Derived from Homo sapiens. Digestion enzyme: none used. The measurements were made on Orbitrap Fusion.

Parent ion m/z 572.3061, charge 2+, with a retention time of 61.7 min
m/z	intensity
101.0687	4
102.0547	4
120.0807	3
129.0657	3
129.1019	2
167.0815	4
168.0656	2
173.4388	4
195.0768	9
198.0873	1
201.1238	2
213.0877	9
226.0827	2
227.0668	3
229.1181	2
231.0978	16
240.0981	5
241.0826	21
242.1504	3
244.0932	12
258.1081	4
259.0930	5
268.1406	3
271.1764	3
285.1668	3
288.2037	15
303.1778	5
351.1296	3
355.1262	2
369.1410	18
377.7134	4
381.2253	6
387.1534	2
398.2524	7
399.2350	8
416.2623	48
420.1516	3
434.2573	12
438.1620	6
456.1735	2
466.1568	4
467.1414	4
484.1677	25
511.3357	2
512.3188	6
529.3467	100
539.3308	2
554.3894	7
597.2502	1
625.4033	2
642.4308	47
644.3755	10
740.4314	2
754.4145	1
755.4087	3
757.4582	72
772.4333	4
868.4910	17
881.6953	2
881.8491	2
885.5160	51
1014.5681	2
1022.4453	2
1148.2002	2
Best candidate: EEQDILQRL
How sure: 99%
Competing matches: n/a
Modifications: none; Elemental formula: C48H82N14O18; Calculated monoisotopic mass: 1142.5932 Da; Precursor mass error: +3.9 ppm; Intensity explained: 81%; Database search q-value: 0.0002; Source protein: E3 ubiquitin-protein ligase TRIM39 (TRIM39, Q9HCM9); Residues whose order the peaks leave open: R8-L9
Ion assignments:
101.0687	4	unassigned
102.0547	4	a1
120.0807	3	unassigned
129.0657	3	unassigned
129.1019	2	unassigned
167.0815	4	unassigned
168.0656	2	unassigned
173.4388	4	unassigned
195.0768	9	unassigned
198.0873	1	unassigned
201.1238	2	internal-DI-CO
213.0877	9	unassigned
226.0827	2	unassigned
227.0668	3	unassigned
229.1181	2	internal-DI
231.0978	16	a2
240.0981	5	internal-EQ-H2O
241.0826	21	b2-H2O
242.1504	3	internal-LQ
244.0932	12	internal-QD
258.1081	4	internal-EQ
259.0930	5	b2
268.1406	3	unassigned
271.1764	3	y2-NH3
285.1668	3	internal-QR
288.2037	15	y2
303.1778	5	unassigned
351.1296	3	unassigned
355.1262	2	unassigned
369.1410	18	b3-H2O
377.7134	4	unassigned
381.2253	6	unassigned
387.1534	2	b3
398.2524	7	y3-H2O
399.2350	8	y3-NH3
416.2623	48	y3
420.1516	3	unassigned
434.2573	12	y7-H2O 2+
438.1620	6	unassigned
456.1735	2	unassigned
466.1568	4	unassigned
467.1414	4	unassigned
484.1677	25	b4-H2O
511.3357	2	y4-H2O
512.3188	6	y4-NH3
529.3467	100	y4
539.3308	2	unassigned
554.3894	7	unassigned
597.2502	1	b5-H2O
625.4033	2	y5-NH3
642.4308	47	y5
644.3755	10	unassigned
740.4314	2	y6-NH3
754.4145	1	unassigned
755.4087	3	unassigned
757.4582	72	y6
772.4333	4	unassigned
868.4910	17	y7-NH3
881.6953	2	unassigned
881.8491	2	unassigned
885.5160	51	y7
1014.5681	2	y8
1022.4453	2	unassigned
1148.2002	2	unassigned